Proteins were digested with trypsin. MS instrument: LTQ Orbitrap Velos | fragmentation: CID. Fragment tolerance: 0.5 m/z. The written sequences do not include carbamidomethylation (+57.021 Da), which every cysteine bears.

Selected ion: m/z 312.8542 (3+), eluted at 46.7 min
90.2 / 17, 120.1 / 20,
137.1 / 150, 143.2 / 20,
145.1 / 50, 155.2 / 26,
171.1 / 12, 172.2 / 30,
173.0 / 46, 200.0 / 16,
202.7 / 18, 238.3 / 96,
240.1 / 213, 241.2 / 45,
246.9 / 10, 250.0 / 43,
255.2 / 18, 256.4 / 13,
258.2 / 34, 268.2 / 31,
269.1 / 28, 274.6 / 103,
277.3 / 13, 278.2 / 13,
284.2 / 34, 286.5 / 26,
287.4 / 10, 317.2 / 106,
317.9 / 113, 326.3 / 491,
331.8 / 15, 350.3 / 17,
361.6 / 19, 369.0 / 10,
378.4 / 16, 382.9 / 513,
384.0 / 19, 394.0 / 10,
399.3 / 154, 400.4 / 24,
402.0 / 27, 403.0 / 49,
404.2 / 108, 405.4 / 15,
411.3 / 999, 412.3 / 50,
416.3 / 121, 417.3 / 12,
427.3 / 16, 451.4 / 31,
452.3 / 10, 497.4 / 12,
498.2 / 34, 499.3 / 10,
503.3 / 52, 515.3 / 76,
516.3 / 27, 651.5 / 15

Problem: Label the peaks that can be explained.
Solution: y2 = 238.3 | y6^2 = 382.9 | y7^2 = 411.3 | y7^3 = 274.6 | b2 = 173.0 | b2-18 = 155.2 | a2 = 145.1

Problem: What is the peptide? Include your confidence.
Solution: DGTEK[Label:13C(6)]R[Label:13C(6)]GR[Label:13C(6)] [90%]

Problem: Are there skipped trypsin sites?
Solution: Zero missed sites.

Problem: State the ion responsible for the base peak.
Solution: You are looking at y7^2 at m/z 411.3, which corresponds to the last 7 residues (GTEKRGR), charge 2+.

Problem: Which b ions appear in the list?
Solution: b2.

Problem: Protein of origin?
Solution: High mobility group protein HMG-I/HMG-Y (HMGA1, P17096), residues 19 to 26.